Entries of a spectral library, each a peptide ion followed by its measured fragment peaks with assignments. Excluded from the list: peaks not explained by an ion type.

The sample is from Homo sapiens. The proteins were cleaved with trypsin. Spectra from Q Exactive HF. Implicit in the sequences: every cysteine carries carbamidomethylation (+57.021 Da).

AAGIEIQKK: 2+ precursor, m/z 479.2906
```
  129.102  999 <y1-H2O>
  115.087  674 <a2>
  143.118  586 <GI-CO internal>
  815.497  496 <y7>
  645.384  469 <y5>
  147.112  450 <y1>
  143.082  401 <b2>
  130.086  371 <y1-NH3>
  408.253  308 <y7++>
  200.103  257 <b3>
  275.207  144 <y2>
  443.772  131 <y8++>
  516.352  130 <y4>
  242.151  85 <IQ internal>
  403.265  80 <y3>
  171.113  71 <GI internal>
```
Chance of being right: 99%

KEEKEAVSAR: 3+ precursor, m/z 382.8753
```
  333.188  999 <y3>
  503.293  516 <y5>
  432.257  492 <y4>
  175.119  341 <y1>
  240.134  229 <b2-H2O>
  632.337  229 <y6>
  377.201  112 <parent-NH3+++>
  102.056  110 <imm. E>
  246.156  105 <y2>
  500.756  105 <y9-H2O++>
  387.186  88 <b3>
  241.118  81 <b2-NH3>
  369.178  79 <b3-H2O>
  158.093  78 <y1-NH3>
  614.321  76 <y6-H2O>
  258.144  72 <b2>
  349.672  41 <b6-NH3++>
  515.286  40 <b4>
  229.129  39 <y2-NH3>
  316.160  38 <y3-NH3>
  436.237  38 <y8-H2O++>
  380.722  36 <y7++>
  300.156  36 <EAV internal>
  314.154  35 <b5-NH3++>
  249.135  32 <b4-H2O++>
  760.429  32 <y7>
  509.766  29 <y9++>
  370.164  25 <b3-NH3>
  159.078  25 <SA internal>
```
Chance of being right: 99%

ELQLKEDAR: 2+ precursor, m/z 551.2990
```
  246.155  999 <y2>
  731.402  413 <y6>
  215.139  406 <a2>
  618.319  405 <y5>
  353.181  330 <b3-H2O>
  101.071  271 <imm. Q>
  421.723  214 <y7-NH3++>
  859.457  197 <y7>
  175.118  191 <y1>
  421.228  185 <y7-H2O++>
  490.223  168 <y4>
  225.122  158 <b2-H2O>
  371.189  155 <b3>
  542.292  150 <parent-H2O++>
  242.150  81 <LQ internal>
  361.183  57 <y3>
  542.783  49 <parent-NH3++>
```
Chance of being right: 99%